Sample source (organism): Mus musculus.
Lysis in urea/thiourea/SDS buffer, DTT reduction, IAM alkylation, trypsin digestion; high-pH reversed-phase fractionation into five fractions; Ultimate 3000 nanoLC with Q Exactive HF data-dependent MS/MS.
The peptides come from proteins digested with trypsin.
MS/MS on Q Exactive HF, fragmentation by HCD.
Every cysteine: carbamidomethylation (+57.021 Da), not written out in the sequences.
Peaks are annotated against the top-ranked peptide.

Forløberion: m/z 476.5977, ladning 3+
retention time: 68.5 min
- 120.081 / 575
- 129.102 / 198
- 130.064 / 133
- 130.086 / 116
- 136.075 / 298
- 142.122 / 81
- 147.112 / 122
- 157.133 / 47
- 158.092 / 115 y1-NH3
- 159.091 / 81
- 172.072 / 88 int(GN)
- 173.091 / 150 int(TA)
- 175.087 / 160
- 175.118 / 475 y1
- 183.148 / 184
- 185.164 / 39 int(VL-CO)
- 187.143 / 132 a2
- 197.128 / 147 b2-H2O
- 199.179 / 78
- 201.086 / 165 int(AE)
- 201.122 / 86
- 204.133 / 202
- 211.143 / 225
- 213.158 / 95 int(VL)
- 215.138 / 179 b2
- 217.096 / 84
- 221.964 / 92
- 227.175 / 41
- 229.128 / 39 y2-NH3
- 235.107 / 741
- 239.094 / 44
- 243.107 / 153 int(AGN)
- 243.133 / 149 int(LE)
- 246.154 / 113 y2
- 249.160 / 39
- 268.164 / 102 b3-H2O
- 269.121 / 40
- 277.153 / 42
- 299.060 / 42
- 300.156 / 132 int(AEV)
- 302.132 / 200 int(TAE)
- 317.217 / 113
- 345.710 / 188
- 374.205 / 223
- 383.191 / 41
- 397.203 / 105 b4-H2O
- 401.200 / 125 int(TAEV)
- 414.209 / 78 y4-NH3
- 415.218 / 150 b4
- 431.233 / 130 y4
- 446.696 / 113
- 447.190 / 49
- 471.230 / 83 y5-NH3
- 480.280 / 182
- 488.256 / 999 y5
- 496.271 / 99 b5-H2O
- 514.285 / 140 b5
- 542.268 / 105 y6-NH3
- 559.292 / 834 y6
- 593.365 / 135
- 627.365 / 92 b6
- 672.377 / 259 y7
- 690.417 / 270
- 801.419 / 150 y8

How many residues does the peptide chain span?
A total of 14 residues.

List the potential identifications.
LTAEVLELAGNAAR
Match probability: 0.99
Other candidates: none